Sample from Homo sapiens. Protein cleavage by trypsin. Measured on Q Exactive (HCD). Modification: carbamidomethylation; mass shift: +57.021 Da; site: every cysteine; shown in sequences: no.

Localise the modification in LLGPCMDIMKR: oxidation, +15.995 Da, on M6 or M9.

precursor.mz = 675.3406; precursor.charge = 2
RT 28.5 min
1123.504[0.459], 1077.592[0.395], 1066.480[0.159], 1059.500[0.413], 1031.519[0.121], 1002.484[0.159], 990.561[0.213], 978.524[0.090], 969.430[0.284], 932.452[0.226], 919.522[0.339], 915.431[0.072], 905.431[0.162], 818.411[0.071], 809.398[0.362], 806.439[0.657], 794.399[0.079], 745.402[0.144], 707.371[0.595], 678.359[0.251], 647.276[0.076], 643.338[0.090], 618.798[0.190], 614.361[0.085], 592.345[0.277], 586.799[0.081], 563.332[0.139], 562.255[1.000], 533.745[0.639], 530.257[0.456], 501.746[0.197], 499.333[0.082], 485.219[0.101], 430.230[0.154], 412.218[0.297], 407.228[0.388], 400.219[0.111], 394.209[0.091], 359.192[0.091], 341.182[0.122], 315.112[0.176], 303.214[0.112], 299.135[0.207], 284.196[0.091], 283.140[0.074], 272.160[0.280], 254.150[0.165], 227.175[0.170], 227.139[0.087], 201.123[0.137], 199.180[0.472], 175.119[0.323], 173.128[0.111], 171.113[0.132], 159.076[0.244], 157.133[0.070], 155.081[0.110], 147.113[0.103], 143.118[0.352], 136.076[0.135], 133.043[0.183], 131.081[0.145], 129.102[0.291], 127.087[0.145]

A modification at M9 accounts for y4 at 563.332 and y5 at 678.359, whereas one at M6 does not. Site: M9. Peptide: LLGPCMDIM[Oxidation]KR.

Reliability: secure
Identified fragments: 133.043 = imm(C(cam)), 175.119 = y1, 199.180 = a2, 227.175 = b2, 284.196 = b3, 303.214 = y2, 315.112 = int GPC, 485.219 = y7++, 499.333 = y4-CH4SO, 501.746 = y8-CH4SO++, 530.257 = y9-CH4SO++, 533.745 = y8++, 562.255 = y9++, 563.332 = y4, 586.799 = y10-CH4SO++, 614.361 = y5-CH4SO, 618.798 = y10++, 643.338 = prec-CH4SO++, 678.359 = y5, 745.402 = y6-CH4SO, 809.398 = y6, 905.431 = y7-CH4SO, 969.430 = y7, 1002.484 = y8-CH4SO, 1059.500 = y9-CH4SO, 1066.480 = y8, 1123.504 = y9